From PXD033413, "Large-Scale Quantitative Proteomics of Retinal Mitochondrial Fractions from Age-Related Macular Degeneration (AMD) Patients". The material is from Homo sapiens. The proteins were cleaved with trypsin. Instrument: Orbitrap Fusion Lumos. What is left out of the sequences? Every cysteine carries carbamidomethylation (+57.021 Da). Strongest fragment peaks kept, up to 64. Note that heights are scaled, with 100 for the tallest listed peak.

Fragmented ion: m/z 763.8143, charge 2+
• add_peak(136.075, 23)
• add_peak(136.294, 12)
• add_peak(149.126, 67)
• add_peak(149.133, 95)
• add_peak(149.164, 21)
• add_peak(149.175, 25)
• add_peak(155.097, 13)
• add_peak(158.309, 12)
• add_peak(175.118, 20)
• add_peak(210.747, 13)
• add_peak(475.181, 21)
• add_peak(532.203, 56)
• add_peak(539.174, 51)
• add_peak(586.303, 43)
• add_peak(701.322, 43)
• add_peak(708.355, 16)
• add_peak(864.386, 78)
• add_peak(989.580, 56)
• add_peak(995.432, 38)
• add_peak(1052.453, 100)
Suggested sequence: (-17.03)-QTDFGMYDYFTR
Posterior probability: 99%
Modified residues: cyclisation to pyroglutamate on the N-terminus
Molecular formula: C70H91N15O22S
Theoretical neutral mass: 1525.6184 Da
Bonds covered: 6 of 11
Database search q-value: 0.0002
Precursor neutral mass: 1525.614 Da
Residues the ladder does not order: Q1-F4, Y9-T11
Marked peaks: 175.118 (y1) | 586.303 (y4) | 701.322 (y5) | 864.386 (y6) | 995.432 (y7) | 1052.453 (y8) | 475.181 (b4) | 532.203 (b5) | 136.075 (Y immonium)